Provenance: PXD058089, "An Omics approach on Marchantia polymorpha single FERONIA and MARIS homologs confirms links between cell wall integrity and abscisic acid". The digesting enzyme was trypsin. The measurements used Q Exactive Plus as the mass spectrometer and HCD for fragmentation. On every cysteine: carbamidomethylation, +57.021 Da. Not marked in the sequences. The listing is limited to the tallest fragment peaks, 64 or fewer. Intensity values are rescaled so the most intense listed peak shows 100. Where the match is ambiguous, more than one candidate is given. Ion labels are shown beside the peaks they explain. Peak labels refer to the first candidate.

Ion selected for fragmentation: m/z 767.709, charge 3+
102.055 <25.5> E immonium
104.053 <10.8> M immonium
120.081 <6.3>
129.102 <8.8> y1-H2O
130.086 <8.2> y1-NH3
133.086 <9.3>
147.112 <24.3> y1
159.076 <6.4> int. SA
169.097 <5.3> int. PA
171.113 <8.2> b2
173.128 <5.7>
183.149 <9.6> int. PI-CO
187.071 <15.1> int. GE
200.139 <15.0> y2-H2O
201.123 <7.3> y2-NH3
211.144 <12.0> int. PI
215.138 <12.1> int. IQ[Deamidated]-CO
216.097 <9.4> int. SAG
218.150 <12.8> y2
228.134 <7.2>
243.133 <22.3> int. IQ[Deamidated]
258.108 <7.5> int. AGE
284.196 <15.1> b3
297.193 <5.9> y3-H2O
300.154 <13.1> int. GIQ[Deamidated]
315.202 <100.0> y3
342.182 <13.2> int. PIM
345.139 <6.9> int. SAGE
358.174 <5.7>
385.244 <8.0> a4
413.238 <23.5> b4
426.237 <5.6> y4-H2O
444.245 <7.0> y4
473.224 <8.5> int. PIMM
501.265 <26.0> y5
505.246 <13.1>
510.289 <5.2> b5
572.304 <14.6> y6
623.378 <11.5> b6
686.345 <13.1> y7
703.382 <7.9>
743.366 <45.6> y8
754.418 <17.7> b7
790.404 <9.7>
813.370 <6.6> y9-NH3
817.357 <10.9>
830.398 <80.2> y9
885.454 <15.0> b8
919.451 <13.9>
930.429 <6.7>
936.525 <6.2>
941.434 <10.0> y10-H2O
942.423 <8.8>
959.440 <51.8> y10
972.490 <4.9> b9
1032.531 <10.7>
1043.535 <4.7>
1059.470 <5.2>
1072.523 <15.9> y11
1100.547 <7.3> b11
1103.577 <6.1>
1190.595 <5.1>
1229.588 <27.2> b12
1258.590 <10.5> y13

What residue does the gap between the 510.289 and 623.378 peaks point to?
Observed 113.089, residue mass 113.084, matched to leucine or isoleucine (L/I).

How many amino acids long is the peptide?
Residue count: 23.

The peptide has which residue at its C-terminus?
K, lysine.

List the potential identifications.
1. LGIQ[Deamidated]PIMMSAGELESGNAGEPAK | 99%

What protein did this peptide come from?
Ribulose bisphosphate carboxylase/oxygenase activase, chloroplastic (AXG93_3242s1460, A0A176WIP6), residues 182 to 204; the same sequence is also encoded elsewhere (other genes: 1).

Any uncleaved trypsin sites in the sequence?
No, none.